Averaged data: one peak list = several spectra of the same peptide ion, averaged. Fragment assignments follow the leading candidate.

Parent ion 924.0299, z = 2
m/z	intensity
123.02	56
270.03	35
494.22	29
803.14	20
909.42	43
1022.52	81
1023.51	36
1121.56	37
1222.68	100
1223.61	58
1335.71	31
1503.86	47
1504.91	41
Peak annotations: b5-H2O+ (494.22); y15++ (803.14); y8+ (909.42); y9+ (1022.52); y9+ 13C (1023.51); y10+ (1121.56); y11+ (1222.68); y11+ 13C (1223.61); y12+ (1335.71); y14+ (1503.86); y14+ 13C (1504.91)
Potential peptides: {"ELTPAITVLQLFLSSSK": "90%"}
Calculated mass: 1846.0452 Da; Matched intensity: 85%; Cleavages seen: 7 of 16

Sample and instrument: Source species: Zea mays. The fragments were produced by HCD. Low-resolution MS/MS; allow 0.5 m/z on fragment masses.